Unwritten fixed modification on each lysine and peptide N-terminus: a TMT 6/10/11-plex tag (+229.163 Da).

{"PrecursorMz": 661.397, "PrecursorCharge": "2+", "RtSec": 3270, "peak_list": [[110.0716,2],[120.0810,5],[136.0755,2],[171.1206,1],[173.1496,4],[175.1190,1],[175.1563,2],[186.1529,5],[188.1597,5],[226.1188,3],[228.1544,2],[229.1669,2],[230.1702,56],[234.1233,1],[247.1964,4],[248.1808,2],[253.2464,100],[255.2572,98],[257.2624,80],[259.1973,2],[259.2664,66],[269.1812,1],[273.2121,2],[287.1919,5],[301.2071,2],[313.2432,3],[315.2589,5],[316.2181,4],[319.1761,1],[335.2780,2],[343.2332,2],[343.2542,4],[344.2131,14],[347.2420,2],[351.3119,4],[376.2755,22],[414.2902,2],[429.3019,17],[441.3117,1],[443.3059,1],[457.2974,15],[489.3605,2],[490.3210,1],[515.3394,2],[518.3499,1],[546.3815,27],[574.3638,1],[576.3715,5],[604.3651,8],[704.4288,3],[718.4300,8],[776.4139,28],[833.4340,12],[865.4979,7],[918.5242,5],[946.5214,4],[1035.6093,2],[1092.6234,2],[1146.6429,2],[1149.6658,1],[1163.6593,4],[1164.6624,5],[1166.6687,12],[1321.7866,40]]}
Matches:
* GGLFGDGIK (90%)
* GGIFGDGIK (10%)
Chemical formula: C55[13C]8H102N12[15N]2O16; Intensity explained: 39%; Cleavages seen: 7 of 8; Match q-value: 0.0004; Precursor neutral mass: 1320.779 Da
What each peak is (top candidate): 376.2755 (y1); 489.3605 (y2); 546.3815 (y3); 718.4300 (y5); 865.4979 (y6); 1035.6093 (y8); 287.1919 (b1); 344.2131 (b2); 457.2974 (b3); 604.3651 (b4); 776.4139 (b6); 833.4340 (b7); 946.5214 (b8); 259.1973 (a1); 316.2181 (a2); 429.3019 (a3); 576.3715 (a4); 918.5242 (a8); 1321.7866 (prec); 120.0810 (imm. F); 230.1702 (whole tag)

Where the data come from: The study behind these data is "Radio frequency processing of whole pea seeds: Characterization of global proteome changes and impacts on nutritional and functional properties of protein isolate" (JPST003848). Sampled organism(s): Lathyrus oleraceus subsp. oleraceus. The sample: material: seed protein isolate. Proteins were proteolysed with trypsin. The spectra were recorded on Q Exactive.